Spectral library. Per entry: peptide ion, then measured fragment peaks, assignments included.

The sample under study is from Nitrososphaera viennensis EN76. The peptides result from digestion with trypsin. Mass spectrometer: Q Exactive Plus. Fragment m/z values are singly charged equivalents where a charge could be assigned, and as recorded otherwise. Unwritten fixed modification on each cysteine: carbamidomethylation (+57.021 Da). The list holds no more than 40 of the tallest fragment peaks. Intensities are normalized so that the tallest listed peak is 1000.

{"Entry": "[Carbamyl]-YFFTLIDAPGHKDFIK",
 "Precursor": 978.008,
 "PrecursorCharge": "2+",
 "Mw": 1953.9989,
 "peakList": [[136.076,96,"Y immonium"],[147.113,67,"y1"],[179.081,240,"a1"],[207.077,615,"b1"],[249.123,65,"internal-FT"],[283.144,66],[295.144,48,"internal-FF"],[311.139,107],[344.196,89],[354.145,1000,"b2"],[378.181,291,"internal-FFT-H2O"],[396.191,172,"internal-FFT"],[407.267,75,"y3"],[420.236,87,"internal-PGHK"],[491.271,74],[501.214,337,"b3"],[522.292,86,"y4"],[541.247,138],[559.254,65],[584.250,763,"b4-H2O"],[602.260,335,"b4"],[650.387,115,"y5"],[682.331,56,"internal-PGHKDF"],[697.335,435,"b5-H2O"],[715.349,51,"b5"],[787.450,47,"y6"],[795.415,161],[844.474,57,"y7"],[866.450,104],[941.521,793,"y8"],[981.477,117],[994.533,50],[1012.557,549,"y9"],[1094.563,63],[1127.584,703,"y10"],[1240.670,610,"y11"],[1353.754,309,"y12"],[1454.805,274,"y13"],[1601.883,71,"y14"],[1956.009,95]]}
Reliability: fairly high, 90%